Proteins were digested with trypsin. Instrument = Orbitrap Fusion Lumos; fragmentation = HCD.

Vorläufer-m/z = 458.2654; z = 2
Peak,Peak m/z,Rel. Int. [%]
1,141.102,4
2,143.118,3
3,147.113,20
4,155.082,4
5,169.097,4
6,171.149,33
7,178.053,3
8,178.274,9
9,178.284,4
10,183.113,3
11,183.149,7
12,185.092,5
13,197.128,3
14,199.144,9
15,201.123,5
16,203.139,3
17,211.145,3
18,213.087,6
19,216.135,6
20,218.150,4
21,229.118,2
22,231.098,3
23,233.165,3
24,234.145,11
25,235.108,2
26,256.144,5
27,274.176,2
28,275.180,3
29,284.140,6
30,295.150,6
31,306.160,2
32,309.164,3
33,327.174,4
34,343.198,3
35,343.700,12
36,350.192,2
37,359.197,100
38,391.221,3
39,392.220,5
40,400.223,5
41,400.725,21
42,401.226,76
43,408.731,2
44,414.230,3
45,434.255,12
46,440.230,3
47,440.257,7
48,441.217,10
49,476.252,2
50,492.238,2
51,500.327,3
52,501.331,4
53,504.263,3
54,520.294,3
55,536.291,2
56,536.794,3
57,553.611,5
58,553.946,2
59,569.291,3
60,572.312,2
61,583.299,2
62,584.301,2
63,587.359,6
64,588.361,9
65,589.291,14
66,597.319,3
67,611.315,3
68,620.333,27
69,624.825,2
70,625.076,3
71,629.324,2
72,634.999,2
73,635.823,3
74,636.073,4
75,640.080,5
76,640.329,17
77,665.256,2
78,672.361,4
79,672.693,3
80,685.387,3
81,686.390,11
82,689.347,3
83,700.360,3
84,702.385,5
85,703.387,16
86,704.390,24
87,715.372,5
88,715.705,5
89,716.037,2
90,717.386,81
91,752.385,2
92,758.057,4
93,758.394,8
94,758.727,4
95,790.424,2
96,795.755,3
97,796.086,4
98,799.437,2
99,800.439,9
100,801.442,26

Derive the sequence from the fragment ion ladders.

The neutral mass is 914.516 Da for the 2+ precursor at m/z 458.2654.

From the C-terminus, the y series, with water plus one proton (19.018) as its origin:
y1 147.113: +128.095 = K
y3 434.255: +287.142 = a gap that fits M + R, or T + W (order open)
y4 620.333: +186.078 = W
y5 717.386: +97.053 = P
Last y -> MH+ (whole peptide): 198.14 = a mass that would fit V + V

Sequence with mass gaps: <198.14>PW<287.142>K.

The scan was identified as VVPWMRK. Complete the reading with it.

- VV: calculated 198.137, observed 198.14
- MR: calculated 287.142, observed 287.142
Peptide mass: 914.516 Da (calculated).

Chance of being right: 0.95
Marked peaks: y1 at 147.113; a2 at 171.149; b2 at 199.144; y5^2 at 359.197; y6^2 at 408.731; y3 at 434.255; y4 at 620.333; y5-17 at 700.360; y5 at 717.386; b6-17 at 752.385